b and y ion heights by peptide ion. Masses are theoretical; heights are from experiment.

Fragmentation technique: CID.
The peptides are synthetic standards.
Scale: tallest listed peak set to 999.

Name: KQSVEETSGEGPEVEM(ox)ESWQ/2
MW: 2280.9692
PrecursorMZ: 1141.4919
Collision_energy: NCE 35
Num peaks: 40
333.1557 25 y2
344.1928 3 b3
420.1878 23 y3
443.2613 32 b4
538.2487 3 b10²⁺
549.2303 34 y4
566.7595 4 b11²⁺
572.3038 65 b5
615.2858 26 b12²⁺
696.2657 95 y5
701.3464 135 b6
729.3414 4 b14²⁺
802.3941 197 b7
825.3083 157 y6
867.3804 17 b16²⁺
889.4261 274 b8
924.3768 84 y7
931.9017 109 b17²⁺
946.4476 100 b9
975.4177 103 b18²⁺
1053.4193 16 y8
1068.4573 414 b19²⁺
1075.4902 999 b10
1132.5117 120 b11
1150.4722 72 y9
1207.4935 693 y10
1229.5645 20 b12
1336.5361 75 y11
1358.6071 175 b13
1393.5576 235 y12
1457.6754 537 b14
1480.5897 185 y13
1581.6373 128 y14
1586.7180 202 b15
1710.6799 61 y15
1733.7534 70 b16
1839.7225 55 y16
1862.7960 95 b17
1938.7909 8 y17
1949.8280 96 b18

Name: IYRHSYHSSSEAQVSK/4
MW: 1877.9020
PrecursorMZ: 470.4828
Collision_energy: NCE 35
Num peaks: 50
147.1128 16 y1
167.1103 4 y3²⁺
217.1315 10 b3²⁺
231.1396 9 y4²⁺
234.1448 35 y2
266.6581 16 y5²⁺
274.1415 2 b6³⁺
277.1547 8 b2
285.6610 24 b4²⁺
319.8279 16 b7³⁺
329.1770 11 b5²⁺
331.1794 6 y6²⁺
333.2133 120 y3
348.8385 26 b8³⁺
374.6954 22 y7²⁺
377.8492 61 b9³⁺
406.8599 28 b10³⁺
408.1948 17 y11³⁺
418.2114 6 y8²⁺
433.2558 11 b3
437.2055 4 y12³⁺
449.8741 112 b11³⁺
461.7274 999 y9²⁺
473.5531 24 b12³⁺
479.2381 94 b7²⁺
482.8918 3 y13³⁺
516.2393 96 b13³⁺
522.7542 33 b8²⁺
530.2569 15 y10²⁺
532.3090 110 y5
534.9255 38 y14³⁺
549.2621 20 b14³⁺
566.2701 61 b9²⁺
570.3147 12 b4
578.2728 12 b15³⁺
589.2799 44 y15³⁺
609.7861 35 b10²⁺
655.3046 19 y12²⁺
657.3467 17 b5
661.3515 36 y6
674.3074 220 b11²⁺
709.8260 143 b12²⁺
723.8340 1 y13²⁺
748.3835 37 y7
773.8553 74 b13²⁺
820.4100 5 b6
823.3895 7 b14²⁺
835.4156 4 y8
922.4476 1 y9
957.4689 1 b7

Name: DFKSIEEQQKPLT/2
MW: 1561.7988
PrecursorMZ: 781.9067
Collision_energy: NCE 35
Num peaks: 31
233.1496 5 y2
263.1026 8 b2
330.2024 274 y3
391.1976 36 b3
422.2322 13 y7²⁺
425.2031 2 b7²⁺
458.2973 174 y4
478.2296 78 b4
489.2324 1 b8²⁺
543.2955 1 y9²⁺
553.2617 3 b9²⁺
586.3559 60 y5
591.3137 191 b5
617.3091 14 b10²⁺
650.8590 349 y11²⁺
665.8355 66 b11²⁺
714.4145 128 y6
720.3563 190 b6
722.3776 411 b12²⁺
724.3932 999 y12²⁺
843.4570 290 y7
849.3989 151 b7
972.4996 310 y8
977.4575 110 b8
1085.5837 163 y9
1105.5160 248 b9
1172.6157 440 y10
1233.6110 851 b10
1300.7107 17 y11
1330.6637 2 b11
1443.7478 3 b12

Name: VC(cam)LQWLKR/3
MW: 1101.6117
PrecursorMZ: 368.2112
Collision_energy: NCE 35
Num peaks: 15
175.1190 9 y1
260.1064 130 b2
301.6923 16 y4²⁺
303.2139 10 y2
373.1904 2 b3
416.2980 13 y3
422.2636 775 y6²⁺
464.7573 1 b7²⁺
501.2490 7 b4
502.2789 999 y7²⁺
602.3773 28 y4
687.3283 4 b5
730.4359 5 y5
800.4124 1 b6
928.5073 1 b7

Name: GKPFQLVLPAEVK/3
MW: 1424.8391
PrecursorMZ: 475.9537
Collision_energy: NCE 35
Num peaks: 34
142.0919 1 b3²⁺
147.1128 6 y1
186.1237 276 b2
188.1155 2 y3²⁺
246.1812 33 y2
272.1605 221 y5²⁺
279.6554 30 b5²⁺
283.1765 4 b3
328.7025 184 y6²⁺
336.1974 94 b6²⁺
375.2238 10 y3
378.2367 56 y7²⁺
385.7316 183 b7²⁺
430.2449 20 b4
434.7787 53 y8²⁺
442.2737 154 b8²⁺
446.2609 24 y4
490.8000 5 b9²⁺
526.3186 15 b10²⁺
543.3137 999 y5
558.3035 43 b5
572.3422 4 y10²⁺
590.8398 44 b11²⁺
620.8687 75 y11²⁺
640.3741 17 b12²⁺
656.3978 534 y6
671.3875 77 b6
684.9161 9 y12²⁺
755.4662 161 y7
770.4559 83 b7
868.5502 34 y8
883.5400 76 b8
996.6088 1 y9
1180.6725 1 b11

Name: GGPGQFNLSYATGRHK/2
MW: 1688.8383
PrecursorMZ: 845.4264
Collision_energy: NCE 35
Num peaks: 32
269.1244 19 b4
284.1717 39 y2
397.1830 47 b5
440.2728 28 y3
460.2408 7 y8²⁺
497.2943 160 y4
544.2514 72 b6
573.8044 8 y10²⁺
598.3420 259 y5
647.3386 99 y11²⁺
658.2944 66 b7
669.3791 355 y6
711.3679 48 y12²⁺
739.8786 48 y13²⁺
771.3784 181 b8
772.3737 999 b15²⁺
788.4050 906 y14²⁺
816.9157 81 y15²⁺
832.4424 314 y7
858.4105 21 b9
919.4744 586 y8
1021.4738 70 b10
1032.5585 226 y9
1092.5109 73 b11
1146.6014 346 y10
1193.5586 26 b12
1250.5801 12 b13
1293.6698 317 y11
1406.6812 220 b14
1421.7284 22 y12
1478.7499 64 y13
1543.7400 81 b15

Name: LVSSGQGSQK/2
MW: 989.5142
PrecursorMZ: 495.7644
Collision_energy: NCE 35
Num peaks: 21
147.1128 22 y1
213.1598 282 b2
274.1454 35 y5²⁺
275.1714 17 y2
300.1918 51 b3
302.6561 35 y6²⁺
362.2034 114 y3
387.2238 83 b4
389.6881 149 y8²⁺
419.2249 109 y4
439.2223 83 y9²⁺
444.2453 70 b5
547.2834 79 y5
572.3038 61 b6
604.3049 149 y6
629.3253 65 b7
691.3369 125 y7
716.3574 11 b8
778.3690 999 y8
844.4159 67 b9
877.4374 23 y9

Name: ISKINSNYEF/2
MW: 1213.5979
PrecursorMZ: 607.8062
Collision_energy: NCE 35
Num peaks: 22
201.1234 62 b2
295.1288 91 y2
322.1923 12 b6²⁺
329.2183 145 b3
379.2138 3 b7²⁺
442.3024 246 b4
458.1922 197 y3
460.7455 77 b8²⁺
507.7482 184 y8²⁺
525.2667 999 b9²⁺
551.2642 13 y9²⁺
556.3453 373 b5
572.2351 103 y4
643.3774 103 b6
659.2672 161 y5
757.4203 216 b7
773.3101 166 y6
886.3941 195 y7
920.4836 462 b8
1014.4891 200 y8
1049.5262 620 b9
1101.5211 112 y9